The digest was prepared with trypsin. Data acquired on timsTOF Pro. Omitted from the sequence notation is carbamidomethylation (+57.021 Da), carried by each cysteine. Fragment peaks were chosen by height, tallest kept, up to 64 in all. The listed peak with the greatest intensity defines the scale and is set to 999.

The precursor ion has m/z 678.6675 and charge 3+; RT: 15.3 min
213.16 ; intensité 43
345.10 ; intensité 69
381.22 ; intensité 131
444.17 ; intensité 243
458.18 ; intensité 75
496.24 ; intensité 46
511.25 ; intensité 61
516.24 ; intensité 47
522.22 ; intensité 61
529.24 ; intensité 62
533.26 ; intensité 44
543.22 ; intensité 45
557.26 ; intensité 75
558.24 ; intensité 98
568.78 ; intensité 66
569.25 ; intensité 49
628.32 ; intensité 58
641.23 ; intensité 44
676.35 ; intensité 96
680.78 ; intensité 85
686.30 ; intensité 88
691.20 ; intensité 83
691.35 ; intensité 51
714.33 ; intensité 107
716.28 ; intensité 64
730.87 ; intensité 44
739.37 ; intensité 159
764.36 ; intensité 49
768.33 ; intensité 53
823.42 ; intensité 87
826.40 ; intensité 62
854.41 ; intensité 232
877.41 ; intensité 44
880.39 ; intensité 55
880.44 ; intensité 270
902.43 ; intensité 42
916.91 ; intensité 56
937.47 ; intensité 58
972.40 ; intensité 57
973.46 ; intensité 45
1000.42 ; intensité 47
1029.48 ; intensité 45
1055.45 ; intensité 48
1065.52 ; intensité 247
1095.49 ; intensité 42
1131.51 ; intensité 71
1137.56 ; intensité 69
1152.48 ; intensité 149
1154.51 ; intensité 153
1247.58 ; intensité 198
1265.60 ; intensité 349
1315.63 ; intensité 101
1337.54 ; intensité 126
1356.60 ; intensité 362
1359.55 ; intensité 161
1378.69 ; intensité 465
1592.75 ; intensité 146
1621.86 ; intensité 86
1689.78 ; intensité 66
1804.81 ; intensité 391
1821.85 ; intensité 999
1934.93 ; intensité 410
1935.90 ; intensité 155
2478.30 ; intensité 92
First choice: VINDDVIEAGQGFGTHPHK
Assignment confidence: 99%
PTMs: none
Precursor error: -7.8 ppm
Explained intensity: 61%
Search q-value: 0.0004
Order taken from the database: G10-Q11, G14-H16, P17-K19
Peak annotations:
b2 213.16
int NDD 345.10
y3 381.22
int NDDV 444.17
y9-NH3 2+ 496.24
y10 2+ 533.26
b5 557.26
y11 2+ 568.78
y6 676.35
y14-NH3 2+ 730.87
y14 2+ 739.37
y7 823.42
y16 2+ 854.41
y8 880.44
y17-H2O 2+ 902.43
y10 1065.52
b11-NH3 1137.56
y12-H2O 1247.58
y12 1265.60
y13 1378.69
y15 1592.75
y16-H2O 1689.78
y17-NH3 1804.81
y17 1821.85
y18 1934.93